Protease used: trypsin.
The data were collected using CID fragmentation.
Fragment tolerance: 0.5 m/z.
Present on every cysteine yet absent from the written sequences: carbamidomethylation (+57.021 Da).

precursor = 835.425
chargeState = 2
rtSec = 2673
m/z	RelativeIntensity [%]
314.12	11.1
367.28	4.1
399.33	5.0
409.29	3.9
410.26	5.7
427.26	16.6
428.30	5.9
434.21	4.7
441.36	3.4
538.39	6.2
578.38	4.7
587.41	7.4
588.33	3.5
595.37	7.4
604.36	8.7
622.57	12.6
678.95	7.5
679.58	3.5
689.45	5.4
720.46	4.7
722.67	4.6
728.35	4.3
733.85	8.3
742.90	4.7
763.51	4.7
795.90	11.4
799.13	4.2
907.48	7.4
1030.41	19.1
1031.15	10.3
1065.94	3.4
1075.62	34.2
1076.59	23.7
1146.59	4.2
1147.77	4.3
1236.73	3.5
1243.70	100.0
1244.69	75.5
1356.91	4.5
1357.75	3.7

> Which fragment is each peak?
y13 1243.70, y13 13C 1244.69, y11 1075.62, y11 13C 1076.59, b4 427.26, y13(2+) 622.57, b3 314.12, y6 604.36, y15-H2O(2+) 733.85, y14(2+) 678.95, b6 595.37, y9 907.48, y6-NH3 587.41, y11(2+) 538.39, b4 13C 428.30, b4-NH3 410.26, a4 399.33, b8 763.51, b6-NH3 578.38, y15(2+) 742.90, y4 434.21, y12 1146.59, b4-H2O 409.29, y6-NH3 13C 588.33, b13 1236.73

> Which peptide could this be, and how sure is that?
- GQQLPAPASSEGLGMAR 99%

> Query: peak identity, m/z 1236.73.
You are looking at b13 at m/z 1236.73, which corresponds to the first 13 residues (GQQLPAPASSEGL), charge 1+.

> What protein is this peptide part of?
Neurexophilin (Nxph4, G3X9N5, Mus musculus), residues 47 to 63.

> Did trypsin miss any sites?
None present.